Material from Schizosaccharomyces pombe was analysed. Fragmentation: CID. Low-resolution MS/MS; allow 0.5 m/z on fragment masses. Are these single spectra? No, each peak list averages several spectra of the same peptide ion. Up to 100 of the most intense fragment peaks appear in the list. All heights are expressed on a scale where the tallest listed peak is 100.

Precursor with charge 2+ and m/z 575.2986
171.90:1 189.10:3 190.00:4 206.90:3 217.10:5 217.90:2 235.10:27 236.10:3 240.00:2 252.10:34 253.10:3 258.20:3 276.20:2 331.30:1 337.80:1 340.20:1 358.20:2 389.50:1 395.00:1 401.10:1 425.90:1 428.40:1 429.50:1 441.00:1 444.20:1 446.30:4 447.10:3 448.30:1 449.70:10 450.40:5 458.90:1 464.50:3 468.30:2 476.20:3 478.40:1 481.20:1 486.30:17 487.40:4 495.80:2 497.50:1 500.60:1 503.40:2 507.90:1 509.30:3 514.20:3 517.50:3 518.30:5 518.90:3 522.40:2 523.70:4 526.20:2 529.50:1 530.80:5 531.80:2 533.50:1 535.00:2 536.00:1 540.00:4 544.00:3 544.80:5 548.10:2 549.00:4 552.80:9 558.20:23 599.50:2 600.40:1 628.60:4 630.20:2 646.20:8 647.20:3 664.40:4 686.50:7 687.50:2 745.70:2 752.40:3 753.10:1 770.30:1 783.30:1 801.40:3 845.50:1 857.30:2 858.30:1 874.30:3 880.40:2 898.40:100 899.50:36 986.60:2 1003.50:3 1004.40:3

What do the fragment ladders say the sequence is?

The precursor ion (m/z 575.2986, charge 2+) has a neutral mass of 1148.583 Da.

Reading the y ions from the C-terminus, with water plus a proton (19.018) as the start:
y2 276.20: +257.18 = a gap consistent with A + W, or E + K/Q, or R + T
y4 486.30: +210.10 = a gap consistent with L/I + P
y5 599.50: +113.20 = L/I
y6 686.50: +87.00 = S
y7 801.40: +114.90 = D
y8 898.40: +97.00 = P
From the end of the y ladder to the whole peptide (MH+): 251.19 = a gap consistent with H + N

b series (read from the N-terminus; start 1.007, a proton):
b2 252.10: +251.09 = a gap consistent with H + N
b ion 664.40: +412.30 = a stretch that the mass alone does not identify
b ion 1003.50: +339.10 = a stretch that the mass alone does not identify
Remaining mass between the last b ion and MH+ - H2O: 128.08 = K/Q

Between the cleavages of b 1003.50 and y 276.20, by the precursor mass: 129.10 = E

What the steps support is [251.09 Da]PDSL[210.10 Da]E(K/Q); they leave the rest open. I and L are not distinguished.

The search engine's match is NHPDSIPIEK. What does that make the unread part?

251.09: NH, 251.102 by calculation
210.10: PI, 210.137 by calculation
The peptide's calculated mass is 1148.583 Da.

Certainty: 0.99
Ions assigned:
m/z 235.10: b2-17
m/z 252.10: b2
m/z 258.20: y2-18
m/z 276.20: y2
m/z 446.30: b4-18
m/z 449.70: y8^2
m/z 486.30: y4
m/z 487.40: y4 13C
m/z 518.30: y9^2
m/z 599.50: y5
m/z 664.40: b6
m/z 686.50: y6
m/z 687.50: y6 13C
m/z 801.40: y7
m/z 880.40: y8-18
m/z 898.40: y8
m/z 899.50: y8 13C
m/z 1003.50: b9